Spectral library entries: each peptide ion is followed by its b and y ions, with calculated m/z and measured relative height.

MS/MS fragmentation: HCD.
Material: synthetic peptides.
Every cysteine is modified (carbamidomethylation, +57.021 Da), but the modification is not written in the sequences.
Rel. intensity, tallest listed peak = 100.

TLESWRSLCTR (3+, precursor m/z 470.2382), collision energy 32
175.119 5 y1
215.139 10 b2
396.711 2 y6^2+
436.197 3 y3
489.751 6 y7^2+
533.267 36 y8^2+
549.281 2 y4
597.788 100 y9^2+
636.313 7 y5
654.330 21 y10^2+

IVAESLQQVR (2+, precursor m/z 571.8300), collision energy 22
175.119 7 y1
213.160 42 b2
274.187 4 y2
284.197 10 b3
402.246 7 y3
413.239 7 b4
430.235 1 y7^2+
465.754 13 y8^2+
500.271 4 b5
515.288 6 y9^2+
530.305 13 y4
613.356 3 b6
643.389 9 y5
730.421 25 y6
741.414 2 b7
859.463 20 y7
869.473 3 b8
930.500 100 y8
968.541 4 b9
1029.569 7 y9

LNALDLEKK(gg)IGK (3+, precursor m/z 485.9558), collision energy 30
147.113 6 y1
204.134 20 y2
228.134 22 b2
299.171 11 b3
317.218 7 y3
344.229 2 y5^2+
408.751 2 y6^2+
465.293 17 y7^2+
522.806 40 y8^2+
527.282 2 b5
559.356 10 y4
579.348 36 y9^2+
614.867 97 y10^2+
655.377 4 b11^2+
671.888 100 y11^2+
687.451 12 y5
816.494 15 y6
929.578 9 y7
1044.605 18 y8
1139.642 3 b9
1157.689 4 y9

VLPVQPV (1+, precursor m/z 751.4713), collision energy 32
118.086 20 y1
213.160 10 b2
215.139 40 y2
310.213 10 b3
343.198 30 y3
409.281 10 b4
537.340 25 b5
539.319 100 y5